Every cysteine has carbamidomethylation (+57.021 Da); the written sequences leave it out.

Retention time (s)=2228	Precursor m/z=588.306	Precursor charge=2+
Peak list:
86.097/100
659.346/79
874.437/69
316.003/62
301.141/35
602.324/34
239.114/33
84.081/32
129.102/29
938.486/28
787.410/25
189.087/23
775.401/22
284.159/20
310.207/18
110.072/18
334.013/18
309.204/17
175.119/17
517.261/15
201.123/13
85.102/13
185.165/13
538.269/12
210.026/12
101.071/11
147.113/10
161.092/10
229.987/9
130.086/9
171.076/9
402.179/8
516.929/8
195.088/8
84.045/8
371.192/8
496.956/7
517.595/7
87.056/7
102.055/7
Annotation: 175.12 is y1, 602.32 is y6, 659.35 is y7, 787.41 is y8, 874.44 is y9, 189.09 is b2, 517.26 is b5, 171.08 is b2-18, 284.16 is b3-18, 371.19 is b4-18, 161.09 is a2, 201.12 is int(SI), 84.05 is immonium Q-17, 86.10 is immonium L/I, 101.07 is immonium Q
Candidate peptides:
- TSISQGPSTAAR, probability 99%
Mods: none; Bonds covered: 6 of 11; From protein: Dedicator of cytokinesis protein 6 (Dock6, Q8VDR9); Location: 1262-1273

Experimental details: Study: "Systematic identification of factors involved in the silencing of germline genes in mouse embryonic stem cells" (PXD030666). Material from Mus musculus was analysed. The study seeks factors that silence germline genes in mouse embryonic stem cells, using a genome-wide CRISPR knockout screen with a Dazl-GFP reporter. For proteomics, endogenous USP7 was immunoprecipitated from wild-type and Usp7-knockout embryonic stem cells in three independent experiments. The knockout cells serve as the negative control for identifying USP7 interactors. Recorded for this sample: material: embryonic stem cells; genotype: Usp7 knockout; treatment: anti-USP7 immunoprecipitation; extract: USP7 immunoprecipitate. The enzyme used for digestion was trypsin. Tandem mass spectra were obtained on Q Exactive Plus.